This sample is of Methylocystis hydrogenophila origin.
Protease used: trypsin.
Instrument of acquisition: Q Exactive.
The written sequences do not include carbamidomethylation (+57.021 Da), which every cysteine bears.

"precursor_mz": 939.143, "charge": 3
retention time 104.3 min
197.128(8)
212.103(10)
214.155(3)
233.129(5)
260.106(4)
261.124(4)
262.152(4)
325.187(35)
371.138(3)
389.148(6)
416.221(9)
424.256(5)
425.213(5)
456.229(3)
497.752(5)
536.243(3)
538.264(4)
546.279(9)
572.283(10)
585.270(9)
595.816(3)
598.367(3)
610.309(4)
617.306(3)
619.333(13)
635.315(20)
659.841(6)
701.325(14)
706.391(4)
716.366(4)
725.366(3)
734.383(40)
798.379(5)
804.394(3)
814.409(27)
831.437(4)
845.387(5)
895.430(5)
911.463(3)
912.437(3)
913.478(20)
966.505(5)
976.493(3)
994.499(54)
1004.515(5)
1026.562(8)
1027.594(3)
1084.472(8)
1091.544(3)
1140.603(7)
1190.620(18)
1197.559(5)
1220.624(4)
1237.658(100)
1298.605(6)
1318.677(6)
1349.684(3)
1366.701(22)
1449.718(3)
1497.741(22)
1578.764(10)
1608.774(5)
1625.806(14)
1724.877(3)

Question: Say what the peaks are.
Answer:
  197.128 b2+
  212.103 internal PN
  233.129 internal PY-CO
  260.106 internal QM
  261.124 internal PY
  262.152 y2+
  325.187 internal PVQ
  371.138 internal QME-H2O
  389.148 internal QME
  416.221 b8++
  424.256 internal PNLV
  425.213 y3+
  456.229 internal PVQM
  497.752 b9++
  536.243 internal PHATE
  546.279 b10++
  572.283 y4+
  585.270 internal PVQME
  595.816 b11++
  617.306 b6-H2O+
  619.333 y10++
  635.315 b6+
  659.841 b12++
  701.325 y5+
  706.391 a7+
  716.366 b7-H2O+
  725.366 b13++
  734.383 b7+
  804.394 y13-H2O++
  814.409 y6+
  831.437 b8+
  895.430 b16++
  911.463 y15++
  913.478 y7+
  966.505 a9+
  976.493 b9-H2O+
  994.499 b9+
  1026.562 y8+
  1091.544 b10+
  1140.603 y9+
  1190.620 b11+
  1220.624 y10-NH3+
  1237.658 y10+
  1318.677 b12+
  1349.684 y11-NH3+
  1366.701 y11+
  1449.718 b13+
  1497.741 y12+
  1578.764 b14+
  1608.774 y13-NH3+
  1625.806 y13+
  1724.877 y14+

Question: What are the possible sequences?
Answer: VPHATEVPYPVQMEPNLVIEFYSR
Certainty: confident